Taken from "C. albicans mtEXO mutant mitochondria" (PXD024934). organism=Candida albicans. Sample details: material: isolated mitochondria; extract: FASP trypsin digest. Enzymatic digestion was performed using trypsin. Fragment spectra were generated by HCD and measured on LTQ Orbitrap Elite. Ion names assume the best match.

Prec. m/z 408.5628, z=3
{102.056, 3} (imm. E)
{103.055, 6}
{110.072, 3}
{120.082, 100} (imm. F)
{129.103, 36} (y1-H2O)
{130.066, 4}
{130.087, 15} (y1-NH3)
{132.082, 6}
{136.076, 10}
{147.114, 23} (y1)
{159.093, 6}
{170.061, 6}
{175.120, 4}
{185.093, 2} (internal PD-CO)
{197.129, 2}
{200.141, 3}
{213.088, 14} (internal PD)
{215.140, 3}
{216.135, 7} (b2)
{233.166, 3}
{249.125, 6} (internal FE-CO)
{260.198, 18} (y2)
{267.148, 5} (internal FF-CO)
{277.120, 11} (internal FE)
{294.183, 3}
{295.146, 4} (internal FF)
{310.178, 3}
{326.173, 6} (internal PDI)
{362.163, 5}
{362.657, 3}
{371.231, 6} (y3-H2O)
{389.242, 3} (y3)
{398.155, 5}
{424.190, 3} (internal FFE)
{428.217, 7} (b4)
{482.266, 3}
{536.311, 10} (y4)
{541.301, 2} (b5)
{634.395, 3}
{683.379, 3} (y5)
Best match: SKPDIFFEIK
Confidence: confident, 99%
Modified residues: none
Molecular formula: C59H90N12O16
Calculated monoisotopic mass: 1222.6598 Da
Cleavages seen: 7 of 9
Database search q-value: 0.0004
Protein match: Large ribosomal subunit protein mL43 (MRPL51, Q5A3J1)
Residues: 55-64
Species: Candida albicans